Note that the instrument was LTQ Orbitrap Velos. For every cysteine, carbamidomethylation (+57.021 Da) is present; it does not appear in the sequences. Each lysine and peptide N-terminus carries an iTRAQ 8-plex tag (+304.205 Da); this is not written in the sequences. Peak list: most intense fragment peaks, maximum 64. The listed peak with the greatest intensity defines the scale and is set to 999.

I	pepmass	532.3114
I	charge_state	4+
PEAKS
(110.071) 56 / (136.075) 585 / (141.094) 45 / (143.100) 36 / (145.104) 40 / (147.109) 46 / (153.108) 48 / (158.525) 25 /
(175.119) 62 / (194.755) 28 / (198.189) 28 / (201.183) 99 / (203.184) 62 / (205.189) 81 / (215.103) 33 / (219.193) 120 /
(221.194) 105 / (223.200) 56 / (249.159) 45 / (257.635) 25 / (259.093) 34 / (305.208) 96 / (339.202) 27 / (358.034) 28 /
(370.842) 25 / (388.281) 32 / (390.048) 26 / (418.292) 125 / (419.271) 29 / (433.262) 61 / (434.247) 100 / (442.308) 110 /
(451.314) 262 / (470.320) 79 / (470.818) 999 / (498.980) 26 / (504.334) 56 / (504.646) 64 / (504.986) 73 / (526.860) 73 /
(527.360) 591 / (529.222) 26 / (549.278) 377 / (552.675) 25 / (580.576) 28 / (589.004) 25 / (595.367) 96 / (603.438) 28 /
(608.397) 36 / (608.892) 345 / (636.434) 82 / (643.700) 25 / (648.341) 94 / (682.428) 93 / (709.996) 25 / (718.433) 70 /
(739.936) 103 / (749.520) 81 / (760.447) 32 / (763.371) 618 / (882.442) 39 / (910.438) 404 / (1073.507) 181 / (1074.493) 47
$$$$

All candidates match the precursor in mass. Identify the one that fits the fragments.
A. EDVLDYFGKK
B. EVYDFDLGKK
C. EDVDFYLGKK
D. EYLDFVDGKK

Answer: C

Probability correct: 99%
Interpreted peaks: {"136.075": "Y immonium", "215.103": "int DV", "305.208": "cleaved tag", "434.247": "b1", "442.308": "y2²⁺", "451.314": "y1", "470.818": "y3²⁺", "527.360": "y4²⁺", "549.278": "b2", "608.892": "y5²⁺", "648.341": "b3", "682.428": "y6²⁺", "739.936": "y7²⁺", "763.371": "b4", "882.442": "a5", "910.438": "b5", "1073.507": "b6", "1074.493": "b6 iso1"}